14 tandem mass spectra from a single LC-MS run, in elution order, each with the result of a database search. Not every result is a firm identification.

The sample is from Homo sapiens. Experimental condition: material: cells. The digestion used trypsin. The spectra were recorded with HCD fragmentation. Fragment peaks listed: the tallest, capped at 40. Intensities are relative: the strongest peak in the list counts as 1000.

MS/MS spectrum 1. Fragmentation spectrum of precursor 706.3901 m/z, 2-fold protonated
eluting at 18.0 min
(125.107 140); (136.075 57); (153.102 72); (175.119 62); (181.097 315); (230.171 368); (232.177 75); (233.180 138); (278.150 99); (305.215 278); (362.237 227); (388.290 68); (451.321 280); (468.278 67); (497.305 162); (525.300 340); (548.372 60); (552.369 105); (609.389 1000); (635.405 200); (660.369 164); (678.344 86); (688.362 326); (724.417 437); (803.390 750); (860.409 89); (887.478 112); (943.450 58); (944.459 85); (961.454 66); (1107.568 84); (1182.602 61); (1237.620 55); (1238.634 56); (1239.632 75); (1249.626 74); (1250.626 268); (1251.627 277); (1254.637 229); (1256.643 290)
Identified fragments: 451.321 = y(1) +K(+304.21), 552.369 = y(2) +T, 609.389 = y(3) +G, 724.417 = y(4) +N(+0.98), 887.478 = y(5) +Y, 362.237 = b(1) +(+304.21)-G, 525.300 = b(2) +Y, 688.362 = b(3) +Y, 803.390 = b(4) +N(+0.98), 860.409 = b(5) +G, 961.454 = b(6) +T, 943.450 = b(6)-H2O, 497.305 = a(2), 660.369 = a(3), 136.075 = imm(Y), 305.215 = cleaved tag
Plausible peptides:
* (+304.21)-GYYN(+0.98)GTK(+304.21) (0.99)
Modifications: a TMTpro tag on the N-terminus, deamidation on N4 and a TMTpro tag on K7
Formula: C52[13C]14H100N10[15N]4O19
Taxon: Homo sapiens

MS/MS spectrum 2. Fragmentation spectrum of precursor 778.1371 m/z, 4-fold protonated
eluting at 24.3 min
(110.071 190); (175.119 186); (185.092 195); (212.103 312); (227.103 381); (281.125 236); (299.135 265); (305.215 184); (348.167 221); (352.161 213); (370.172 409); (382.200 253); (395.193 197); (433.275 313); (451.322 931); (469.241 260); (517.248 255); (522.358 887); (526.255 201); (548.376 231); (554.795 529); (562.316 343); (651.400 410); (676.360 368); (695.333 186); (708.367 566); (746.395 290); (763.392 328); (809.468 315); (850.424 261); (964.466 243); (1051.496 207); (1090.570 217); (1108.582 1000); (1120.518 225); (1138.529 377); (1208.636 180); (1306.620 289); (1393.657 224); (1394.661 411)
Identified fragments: 451.322 = y(1) +K(+304.21), 522.358 = y(2) +A, 651.400 = y(3) +E, 809.468 = y(5) +GT, 1108.582 = y(8) +PSD, 554.795 = y(8)++, 433.275 = b(1) +(+304.21)-Q, 562.316 = b(2) +E, 676.360 = b(3) +N, 763.392 = b(4) +S, 850.424 = b(5) +S, 964.466 = b(6) +N, 1051.496 = b(7) +S, 1138.529 = b(8) +S, 1306.620 = b(10) +PA, 1090.570 = y(8)-H2O, 1120.518 = b(8)-H2O, 185.092 = int. SP, 212.103 = int. PN, 227.103 = int. PE, 281.125 = int. PNS-H2O, 299.135 = int. PNS, 370.172 = int. PNSA, 395.193 = int. PAPE, 469.241 = int. PNSAV, 305.215 = cleaved tag
Plausible peptides:
* (+304.21)-QENSSNSSPAPEPNSAVPSDGTEAK(+304.21) via the M+1 peak (0.95)
Modifications: a TMTpro tag on the N-terminus and a TMTpro tag on K25
Formula: C116[13C]14H208N32[15N]4O51
Taxon: Homo sapiens

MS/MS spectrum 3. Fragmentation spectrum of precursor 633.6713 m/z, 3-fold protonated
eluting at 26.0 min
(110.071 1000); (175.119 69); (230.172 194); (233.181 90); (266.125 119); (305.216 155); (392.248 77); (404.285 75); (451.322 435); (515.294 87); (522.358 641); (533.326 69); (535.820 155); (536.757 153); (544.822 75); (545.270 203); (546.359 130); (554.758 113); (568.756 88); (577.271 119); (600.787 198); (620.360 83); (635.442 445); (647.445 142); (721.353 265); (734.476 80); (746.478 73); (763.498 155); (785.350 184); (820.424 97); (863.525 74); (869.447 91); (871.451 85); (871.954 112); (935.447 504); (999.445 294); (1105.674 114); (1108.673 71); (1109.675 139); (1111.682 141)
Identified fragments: 451.322 = y(1) +K(+304.21), 522.358 = y(2) +A, 635.442 = y(3) +I, 763.498 = y(4) +Q, 392.248 = b(1) +(+304.21)-S, 785.350 = b(4) +M(+15.99)MD, 999.445 = b(6) +VD, 568.756 = b(7)++ +H, 746.478 = y(4)-NH3, 721.353 = b(4)-CH4SO, 820.424 = b(5)-CH4SO, 935.447 = b(6)-CH4SO, 266.125 = int. HQ, 110.071 = imm(H), 305.216 = cleaved tag
Plausible peptides:
* (+304.21)-SM(+15.99)MDVDHQIAK(+304.21) (0.55)
* (+304.21)-SMM(+15.99)DVDHQIAK(+304.21) (0.45)
The fragments leave the site open.
Taxon: Homo sapiens

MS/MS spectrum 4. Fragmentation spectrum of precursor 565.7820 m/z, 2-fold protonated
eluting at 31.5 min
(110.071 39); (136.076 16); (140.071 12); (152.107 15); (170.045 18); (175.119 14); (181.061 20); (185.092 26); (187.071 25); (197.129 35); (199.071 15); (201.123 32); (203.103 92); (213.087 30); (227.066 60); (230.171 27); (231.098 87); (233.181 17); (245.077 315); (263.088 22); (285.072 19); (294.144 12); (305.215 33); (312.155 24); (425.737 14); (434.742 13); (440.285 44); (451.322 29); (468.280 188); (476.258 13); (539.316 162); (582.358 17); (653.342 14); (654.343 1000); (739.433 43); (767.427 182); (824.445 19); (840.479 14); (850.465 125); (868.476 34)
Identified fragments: 263.088 = y(2) +ED, 468.280 = b(1) +(+304.21)-Y, 539.316 = b(2) +A, 654.343 = b(3) +D, 767.427 = b(4) +L, 868.476 = b(5) +T, 245.077 = y(2)-H2O, 850.465 = b(5)-H2O, 440.285 = a(1), 739.433 = a(4), 840.479 = a(5), 187.071 = int. AD, 203.103 = int. TE-CO, 213.087 = int. TE-H2O, 231.098 = int. TE, 136.076 = imm(Y), 305.215 = cleaved tag
Plausible peptides:
* (+304.21)-YADLTED (0.95)
Modifications: a TMTpro tag on the N-terminus
Formula: C43[13C]7H76N8[15N]2O19

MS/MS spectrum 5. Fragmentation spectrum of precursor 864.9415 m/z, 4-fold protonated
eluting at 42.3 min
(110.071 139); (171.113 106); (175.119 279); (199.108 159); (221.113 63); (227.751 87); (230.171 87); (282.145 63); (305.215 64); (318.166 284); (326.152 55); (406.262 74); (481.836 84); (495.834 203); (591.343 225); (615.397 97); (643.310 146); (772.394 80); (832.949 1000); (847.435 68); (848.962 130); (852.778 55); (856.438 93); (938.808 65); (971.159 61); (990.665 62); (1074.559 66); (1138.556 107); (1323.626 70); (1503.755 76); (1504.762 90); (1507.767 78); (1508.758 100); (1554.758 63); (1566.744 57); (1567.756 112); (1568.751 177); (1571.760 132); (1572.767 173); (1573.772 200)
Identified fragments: 221.113 = y(2) +TT, 318.166 = y(3) +P, 643.310 = y(6) +PPM, 990.665 = b(4), 495.834 = b(4)++, 615.397 = b(7)++ +PAA, 110.071 = imm(H), 305.215 = cleaved tag
Plausible peptides:
* (+304.21)-K(+304.21)GPVPAATNGC(+57.02)TGDANGHLQEEPPMPTT via the M+1 peak (0.30)
* (+304.21)-K(+304.21)GPVPAATNGC(+57.02)TGDAN(+0.98)GHLQEEPPMPTT (0.15)
* (+304.21)-K(+304.21)GPVPAATN(+0.98)GC(+57.02)TGDANGHLQEEPPMPTT (0.15)
* none of these (0.40)
Deamidation and a 13C precursor both add about 1 Da.

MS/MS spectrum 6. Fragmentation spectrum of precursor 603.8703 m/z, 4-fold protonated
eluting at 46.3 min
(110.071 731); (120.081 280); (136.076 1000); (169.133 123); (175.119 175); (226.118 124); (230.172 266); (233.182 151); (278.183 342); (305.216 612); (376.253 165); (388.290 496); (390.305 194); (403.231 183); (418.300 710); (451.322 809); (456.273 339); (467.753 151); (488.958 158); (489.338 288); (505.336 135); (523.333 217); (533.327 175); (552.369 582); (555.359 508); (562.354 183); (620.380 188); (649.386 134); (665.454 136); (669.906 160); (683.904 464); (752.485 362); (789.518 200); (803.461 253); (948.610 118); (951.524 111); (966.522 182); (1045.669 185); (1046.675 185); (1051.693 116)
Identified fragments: 451.322 = y(1) +K(+304.21), 552.369 = y(2) +T, 665.454 = y(3) +I, 752.485 = y(4) +S, 948.610 = y(6) +PV, 1045.669 = y(7) +P, 523.333 = y(7)++, 418.300 = b(1) +(+304.21)-L, 555.359 = b(2) +H, 278.183 = b(2)++, 403.231 = b(4)++ +YS, 467.753 = b(5)++ +E, 683.904 = b(6)++ +K(+304.21), 456.273 = b(6)+++, 390.305 = a(1), 562.354 = int. EK(+304.21), 649.386 = int. SEK(+304.21), 110.071 = imm(H), 136.076 = imm(Y), 305.216 = cleaved tag, 1046.675 = y(7) isotope
Plausible peptides:
* (+304.21)-LHYSEK(+304.21)PPVSITK(+304.21) via the M+1 peak (0.99)
Modifications: a TMTpro tag on the N-terminus, a TMTpro tag on K6 and a TMTpro tag on K13
Formula: C93[13C]21H186N20[15N]6O29
Taxon: Homo sapiens

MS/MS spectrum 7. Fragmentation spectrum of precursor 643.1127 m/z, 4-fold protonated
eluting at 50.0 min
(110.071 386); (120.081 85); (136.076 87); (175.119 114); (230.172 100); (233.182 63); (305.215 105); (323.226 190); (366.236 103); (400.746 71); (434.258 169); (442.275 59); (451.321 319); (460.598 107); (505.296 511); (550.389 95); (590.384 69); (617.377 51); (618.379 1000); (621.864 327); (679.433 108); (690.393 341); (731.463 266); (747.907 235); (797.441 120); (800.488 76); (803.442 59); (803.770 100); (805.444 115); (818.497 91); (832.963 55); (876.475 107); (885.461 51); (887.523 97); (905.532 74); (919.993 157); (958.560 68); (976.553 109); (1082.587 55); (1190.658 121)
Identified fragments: 175.119 = y(1) +R, 434.258 = b(1) +(+304.21)-E, 505.296 = b(2) +A, 618.379 = b(3) +L, 731.463 = b(4) +L, 818.497 = b(5) +S, 905.532 = b(6) +S, 1190.658 = b(9) +AVD, 800.488 = b(5)-H2O, 887.523 = b(6)-H2O, 958.560 = b(7)-H2O, 590.384 = a(3), 110.071 = imm(H), 120.081 = imm(F), 305.215 = cleaved tag
Plausible peptides:
* (+304.21)-EALLSSAVDHGSDEVK(+304.21)FR via the M+1 peak (0.90)
Modifications: a TMTpro tag on the N-terminus and a TMTpro tag on K16
Formula: C100[13C]14H184N26[15N]4O36
Taxon: Homo sapiens

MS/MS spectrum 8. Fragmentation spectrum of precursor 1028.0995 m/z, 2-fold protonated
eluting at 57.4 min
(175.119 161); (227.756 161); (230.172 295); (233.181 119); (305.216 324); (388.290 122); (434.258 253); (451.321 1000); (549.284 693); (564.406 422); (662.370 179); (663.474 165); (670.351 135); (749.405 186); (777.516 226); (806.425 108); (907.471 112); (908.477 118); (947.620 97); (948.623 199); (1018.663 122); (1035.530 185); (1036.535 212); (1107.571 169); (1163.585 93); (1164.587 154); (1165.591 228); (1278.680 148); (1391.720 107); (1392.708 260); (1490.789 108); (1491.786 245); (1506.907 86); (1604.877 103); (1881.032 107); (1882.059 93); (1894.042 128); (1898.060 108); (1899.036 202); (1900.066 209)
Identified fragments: 451.321 = y(1) +K(+304.21), 564.406 = y(2) +I, 663.474 = y(3) +V, 777.516 = y(4) +N, 947.620 = y(6) +GL, 1018.663 = y(7) +A, 434.258 = b(1) +(+304.21)-E, 549.284 = b(2) +D, 662.370 = b(3) +L, 749.405 = b(4) +S, 806.425 = b(5) +G, 907.471 = b(6) +T, 1035.530 = b(7) +Q, 1163.585 = b(9) +AG, 305.216 = cleaved tag, 908.477 = b(6) isotope, 948.623 = y(6) isotope, 1036.535 = b(7) isotope, 1164.587 = b(9) isotope, 1165.591 = b(9) 2nd isotope
Plausible peptides:
* (+304.21)-EDLSGTQAGLNVIK(+304.21) via the M+2 peak (0.99)
Modifications: a TMTpro tag on the N-terminus and a TMTpro tag on K14
Formula: C77[13C]14H155N19[15N]4O29
Taxon: Homo sapiens

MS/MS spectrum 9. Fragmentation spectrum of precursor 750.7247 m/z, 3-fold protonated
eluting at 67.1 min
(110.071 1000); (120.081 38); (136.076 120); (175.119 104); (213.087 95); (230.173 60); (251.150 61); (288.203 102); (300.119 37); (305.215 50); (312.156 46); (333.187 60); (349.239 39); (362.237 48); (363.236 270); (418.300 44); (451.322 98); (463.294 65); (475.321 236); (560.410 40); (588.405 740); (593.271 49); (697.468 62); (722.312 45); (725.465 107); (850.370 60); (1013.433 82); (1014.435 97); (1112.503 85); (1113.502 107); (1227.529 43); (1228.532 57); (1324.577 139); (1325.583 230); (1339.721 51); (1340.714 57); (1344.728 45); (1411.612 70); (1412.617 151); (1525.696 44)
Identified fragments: 175.119 = y(1) +R, 333.187 = y(3) +AS, 593.271 = y(5) +ME, 722.312 = y(6) +E, 850.370 = y(7) +Q, 1013.433 = y(8) +Y, 1112.503 = y(9) +V, 1227.529 = y(10) +D, 1324.577 = y(11) +P, 1411.612 = y(12) +S, 362.237 = b(1) +(+304.21)-G, 475.321 = b(2) +I, 588.405 = b(3) +L, 725.465 = b(4) +H, 363.236 = b(4)++, 463.294 = b(6)++ +LS, 560.410 = a(3), 697.468 = a(4), 213.087 = int. PD, 251.150 = int. LH, 300.119 = int. SPD, 312.156 = int. PDV, 110.071 = imm(H), 136.076 = imm(Y), 305.215 = cleaved tag, 1014.435 = y(8) isotope, 1113.502 = y(9) isotope, 1228.532 = y(10) isotope, 1325.583 = y(11) isotope, 1412.617 = y(12) isotope
Plausible peptides:
* (+304.21)-GILHLSPDVYQEMEASR via the M+1 peak (0.99)
Modifications: a TMTpro tag on the N-terminus
Formula: C92[13C]7H158N24[15N]2O31S
Taxon: Homo sapiens

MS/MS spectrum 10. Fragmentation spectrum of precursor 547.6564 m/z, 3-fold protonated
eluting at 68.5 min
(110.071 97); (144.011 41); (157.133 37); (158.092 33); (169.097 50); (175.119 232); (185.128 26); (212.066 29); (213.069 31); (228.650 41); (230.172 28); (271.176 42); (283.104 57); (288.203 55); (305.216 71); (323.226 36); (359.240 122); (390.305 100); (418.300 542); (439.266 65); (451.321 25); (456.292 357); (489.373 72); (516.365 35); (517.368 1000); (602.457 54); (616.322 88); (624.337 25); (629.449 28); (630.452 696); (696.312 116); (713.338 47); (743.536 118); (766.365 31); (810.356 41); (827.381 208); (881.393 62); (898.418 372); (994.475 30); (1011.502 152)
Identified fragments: 175.119 = y(1) +R, 288.203 = y(2) +L, 359.240 = y(3) +A, 456.292 = y(4) +P, 228.650 = y(4)++, 616.322 = y(5) +C(+57.02), 713.338 = y(6) +N(-17.03), 827.381 = y(7) +N, 898.418 = y(8) +A, 1011.502 = y(9) +L, 418.300 = b(1) +(+304.21)-L, 517.368 = b(2) +V, 630.452 = b(3) +I, 743.536 = b(4) +L, 158.092 = y(1)-NH3, 271.176 = y(2)-NH3, 439.266 = y(4)-NH3, 696.312 = y(6)-NH3, 810.356 = y(7)-NH3, 881.393 = y(8)-NH3, 994.475 = y(9)-NH3, 390.305 = a(1), 489.373 = a(2), 602.457 = a(3), 157.133 = int. LA-CO, 169.097 = int. PA, 185.128 = int. LA, 212.066 = int. NN(-17.03), 283.104 = int. ANN(-17.03), 305.216 = cleaved tag
Plausible peptides:
* (+304.21)-LVILANN(-17.03)C(+57.02)PALR (0.70)
* none of these (0.30)

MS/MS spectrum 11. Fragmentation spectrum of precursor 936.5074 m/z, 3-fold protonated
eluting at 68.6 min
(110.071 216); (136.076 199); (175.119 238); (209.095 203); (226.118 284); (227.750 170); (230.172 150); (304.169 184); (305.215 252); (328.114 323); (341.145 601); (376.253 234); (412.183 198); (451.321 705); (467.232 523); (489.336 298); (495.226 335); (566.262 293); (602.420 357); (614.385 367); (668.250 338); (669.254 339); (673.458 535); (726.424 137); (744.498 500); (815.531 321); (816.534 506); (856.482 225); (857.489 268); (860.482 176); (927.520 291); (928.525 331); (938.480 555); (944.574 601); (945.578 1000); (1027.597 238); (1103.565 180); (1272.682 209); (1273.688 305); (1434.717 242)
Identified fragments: 451.321 = y(1) +K(+304.21), 614.385 = y(2) +Y, 856.482 = y(4) +NQ, 927.520 = y(5) +A, 376.253 = b(1) +(+304.21)-A, 489.336 = b(2) +L, 602.420 = b(3) +L, 673.458 = b(4) +A, 744.498 = b(5) +A, 815.531 = b(6) +A, 944.574 = b(7) +E, 328.114 = int. PDD, 341.145 = int. DPQ, 412.183 = int. PQDA, 668.250 = int. PDDPQD, 136.076 = imm(Y), 305.215 = cleaved tag, 928.525 = y(5) isotope
Plausible peptides:
* (+304.21)-ALLAAAEPDDPQDAVVANQYK(+304.21) (0.99)
Modifications: a TMTpro tag on the N-terminus and a TMTpro tag on K21
Formula: C112[13C]14H201N27[15N]4O40
Taxon: Homo sapiens

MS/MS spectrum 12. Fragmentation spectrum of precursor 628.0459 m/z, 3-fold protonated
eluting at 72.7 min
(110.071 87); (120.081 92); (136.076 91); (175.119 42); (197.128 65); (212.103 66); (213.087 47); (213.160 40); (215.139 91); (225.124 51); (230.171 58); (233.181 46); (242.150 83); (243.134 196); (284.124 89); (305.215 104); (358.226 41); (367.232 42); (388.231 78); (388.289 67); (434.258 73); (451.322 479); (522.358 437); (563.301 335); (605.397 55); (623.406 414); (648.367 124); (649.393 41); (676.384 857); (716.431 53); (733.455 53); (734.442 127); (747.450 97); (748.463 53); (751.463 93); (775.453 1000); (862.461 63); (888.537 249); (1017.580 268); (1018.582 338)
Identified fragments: 451.322 = y(1) +K(+304.21), 522.358 = y(2) +A, 623.406 = y(3) +T, 751.463 = y(4) +Q, 434.258 = b(1) +(+304.21)-E, 563.301 = b(2) +E, 676.384 = b(3) +L, 775.453 = b(4) +V, 888.537 = b(5) +L, 1017.580 = b(6) +E, 605.397 = y(3)-H2O, 733.455 = y(4)-H2O, 734.442 = y(4)-NH3, 367.232 = y(4)-H2O++, 213.160 = int. LV, 215.139 = int. EL-CO, 225.124 = int. EL-H2O, 242.150 = int. LQ, 243.134 = int. EL, 305.215 = cleaved tag, 1018.582 = b(6) isotope
Plausible peptides:
* (+304.21)-EELVLELQTAK(+304.21) via the M+1 peak (0.99)
Modifications: a TMTpro tag on the N-terminus and a TMTpro tag on K11
Formula: C72[13C]14H147N15[15N]4O26
Taxon: Homo sapiens

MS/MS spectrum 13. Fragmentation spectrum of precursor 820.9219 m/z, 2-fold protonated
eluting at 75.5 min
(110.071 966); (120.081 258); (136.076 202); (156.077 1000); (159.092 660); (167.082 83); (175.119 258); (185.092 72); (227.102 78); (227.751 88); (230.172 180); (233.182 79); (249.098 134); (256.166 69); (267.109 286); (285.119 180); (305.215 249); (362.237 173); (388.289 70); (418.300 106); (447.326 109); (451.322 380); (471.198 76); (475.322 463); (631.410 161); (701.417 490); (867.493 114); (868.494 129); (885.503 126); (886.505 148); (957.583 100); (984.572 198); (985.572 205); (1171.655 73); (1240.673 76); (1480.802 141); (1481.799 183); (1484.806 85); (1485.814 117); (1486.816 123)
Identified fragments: 156.077 = y(1) +H, 285.119 = y(2) +E, 471.198 = y(3) +W, 362.237 = b(1) +(+304.21)-G, 475.322 = b(2) +L, 701.417 = b(4) +PE, 885.503 = b(6) +PS, 984.572 = b(7) +V, 267.109 = y(2)-H2O, 867.493 = b(6)-H2O, 447.326 = a(2), 167.082 = int. PS-H2O, 185.092 = int. PS, 227.102 = int. PE, 110.071 = imm(H), 159.092 = imm(W), 305.215 = cleaved tag, 985.572 = b(7) isotope
Plausible peptides:
* (+304.21)-GLPEPSVWWEH (0.99)
Modifications: a TMTpro tag on the N-terminus
Formula: C72[13C]7H110N16[15N]2O20
Taxon: Homo sapiens

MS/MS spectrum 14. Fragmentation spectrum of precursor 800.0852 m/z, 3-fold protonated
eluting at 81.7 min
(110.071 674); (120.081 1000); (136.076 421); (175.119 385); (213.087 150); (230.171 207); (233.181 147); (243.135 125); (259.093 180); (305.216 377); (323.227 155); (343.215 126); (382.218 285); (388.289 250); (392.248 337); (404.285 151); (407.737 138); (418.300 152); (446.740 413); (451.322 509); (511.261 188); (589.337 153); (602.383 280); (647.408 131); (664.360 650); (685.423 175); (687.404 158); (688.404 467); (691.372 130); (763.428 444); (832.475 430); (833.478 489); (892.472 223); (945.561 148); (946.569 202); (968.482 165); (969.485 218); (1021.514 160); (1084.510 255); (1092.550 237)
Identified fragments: 175.119 = y(1) +R, 691.372 = y(7), 968.482 = y(10) +GGY, 392.248 = b(1) +(+304.21)-S, 602.383 = b(3) +PI, 832.475 = b(5) +TE, 945.561 = b(6) +L, 685.423 = b(4)-H2O, 136.076 = imm(Y), 305.216 = cleaved tag
Plausible peptides:
* (+304.21)-SPITELLEQN(+0.98)GGYGSATLSR (0.75)
* none of these (0.25)